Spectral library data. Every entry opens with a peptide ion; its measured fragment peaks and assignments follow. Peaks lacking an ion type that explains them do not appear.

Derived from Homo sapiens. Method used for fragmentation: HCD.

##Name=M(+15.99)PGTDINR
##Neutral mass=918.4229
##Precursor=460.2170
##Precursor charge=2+
175.119 : 15 <y1>
217.101 : 9 <a2>
227.085 : 10 <b2-H2O>
272.136 : 4 <y2-NH3>
284.107 : 3 <b3-H2O>
289.161 : 14 <y2>
329.169 : 8 <y6-H2O(2+)>
402.248 : 29 <y3>
451.212 : 3 <prec-H2O(2+)>
517.275 : 33 <y4>
618.319 : 25 <y5>
657.331 : 23 <y6-H2O>
675.345 : 100 <y6>
$$$$
Chance of being right: 99%

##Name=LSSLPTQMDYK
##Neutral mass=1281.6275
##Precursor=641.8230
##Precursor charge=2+
101.071 : 5 <Imm-Q>
129.102 : 20 <y1-H2O>
130.086 : 12 <y1-NH3>
136.076 : 17 <Imm-Y>
147.113 : 25 <y1>
171.113 : 4 <internal-PT-CO>
173.129 : 33 <a2>
183.113 : 16 <b2-H2O>
183.150 : 4 <internal-LP-CO>
199.108 : 5 <internal-PT>
201.124 : 27 <b2>
211.145 : 4 <internal-LP>
270.145 : 69 <b3-H2O>
288.156 : 15 <b3>
309.156 : 5 <internal-PTQ-H2O>
310.177 : 22 <y2>
327.167 : 8 <internal-PTQ>
383.230 : 7 <b4-H2O>
425.201 : 7 <y3>
441.706 : 22 <y7(2+)>
556.242 : 7 <y4>
573.233 : 24 <internal-PTQMD>
684.298 : 6 <y5>
785.344 : 7 <y6>
864.389 : 6 <y7-H2O>
882.403 : 100 <y7>
1082.519 : 15 <y9>
1169.552 : 7 <y10>
$$$$
Chance of being right: 99%